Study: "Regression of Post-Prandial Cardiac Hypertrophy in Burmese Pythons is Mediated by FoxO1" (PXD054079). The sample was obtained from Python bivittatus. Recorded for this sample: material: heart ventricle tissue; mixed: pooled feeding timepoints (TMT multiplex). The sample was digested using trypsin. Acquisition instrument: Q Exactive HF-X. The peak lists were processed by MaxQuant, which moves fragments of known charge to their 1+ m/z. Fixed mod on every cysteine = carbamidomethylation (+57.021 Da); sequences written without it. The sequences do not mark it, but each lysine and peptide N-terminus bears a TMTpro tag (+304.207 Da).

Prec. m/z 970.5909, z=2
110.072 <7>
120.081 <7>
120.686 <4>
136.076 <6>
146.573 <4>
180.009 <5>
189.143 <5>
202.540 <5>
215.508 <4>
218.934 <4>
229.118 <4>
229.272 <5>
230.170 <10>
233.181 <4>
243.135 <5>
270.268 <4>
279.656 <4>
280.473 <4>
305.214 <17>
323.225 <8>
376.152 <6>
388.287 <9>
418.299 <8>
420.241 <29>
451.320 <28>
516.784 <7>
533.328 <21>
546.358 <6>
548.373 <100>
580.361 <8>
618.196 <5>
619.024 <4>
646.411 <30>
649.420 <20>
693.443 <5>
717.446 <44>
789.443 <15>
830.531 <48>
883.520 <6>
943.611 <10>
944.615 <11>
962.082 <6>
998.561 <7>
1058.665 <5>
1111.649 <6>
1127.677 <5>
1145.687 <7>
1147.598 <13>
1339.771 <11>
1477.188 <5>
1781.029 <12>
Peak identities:
  451.320 y1
  548.373 y2
  649.420 y3
  883.520 y5
  420.241 b1
  533.328 b2
  646.411 b3
  717.446 b4
  830.531 b5
  943.611 b6
  962.082 prec-17(2+)
  120.081 imm. F
  305.214 cleaved tag
  944.615 b6 M+1
Sequence: DLLALLNSFTPK [confident, 99%]
Modifications: only the fixed ones
Precursor error: +1.7 ppm
Matched intensity: 61%
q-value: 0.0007
Taxon: Python bivittatus